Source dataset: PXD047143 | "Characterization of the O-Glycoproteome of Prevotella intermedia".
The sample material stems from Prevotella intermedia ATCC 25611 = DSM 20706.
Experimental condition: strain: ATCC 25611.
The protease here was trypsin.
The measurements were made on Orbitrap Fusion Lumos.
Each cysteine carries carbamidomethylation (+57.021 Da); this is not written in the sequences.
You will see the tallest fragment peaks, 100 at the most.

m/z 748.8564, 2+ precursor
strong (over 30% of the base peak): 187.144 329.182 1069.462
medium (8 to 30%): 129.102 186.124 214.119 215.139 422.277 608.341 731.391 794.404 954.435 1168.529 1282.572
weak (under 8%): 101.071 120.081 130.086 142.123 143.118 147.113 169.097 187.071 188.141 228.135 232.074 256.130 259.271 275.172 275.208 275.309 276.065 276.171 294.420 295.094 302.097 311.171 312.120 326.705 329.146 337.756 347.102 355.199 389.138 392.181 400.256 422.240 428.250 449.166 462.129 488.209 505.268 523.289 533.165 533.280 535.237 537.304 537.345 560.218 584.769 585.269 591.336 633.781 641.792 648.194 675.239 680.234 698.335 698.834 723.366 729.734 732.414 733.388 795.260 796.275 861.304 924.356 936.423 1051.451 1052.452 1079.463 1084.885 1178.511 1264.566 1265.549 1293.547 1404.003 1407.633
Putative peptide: TINVDCADADFKK
Assignment confidence: firm
Modifications: only the fixed ones | Monoisotopic mass: 1495.6977 Da | Precursor error: +0.4 ppm | Share of listed intensity explained: 83% | Bonds covered: 12 of 12
Fragment annotation: y1 147.113 | y2 275.208 | y3 422.277 | y4 537.304 | y5 608.341 | y6 723.366 | y7 794.404 | y8 954.435 | y9 1069.462 | y9^2 535.237 | y10 1168.529 | y10^2 584.769 | y11 1282.572 | y11^2 641.792 | y12^2 698.335 | b2 215.139 | b3 329.182 | b4 428.250 | y1-H2O 129.102 | y1-NH3 130.086 | y8-H2O 936.423 | y9-H2O 1051.451 | y11-H2O 1264.566 | y11-NH3 1265.549 | b3-H2O 311.171 | a2 187.144 | a4 400.256 | NV-CO internal 186.124 | AD internal 187.071 | NV internal 214.119 | IN internal 228.135 | CA internal 232.074 | DC internal 276.065 | FK internal 276.171 | DAD internal 302.097 | NVD internal 329.146 | DCA internal 347.102 | DADF internal 449.166 | DCAD internal 462.129 | Imm-F 120.081 | y10^2+i 585.269 | y12^2+i 698.834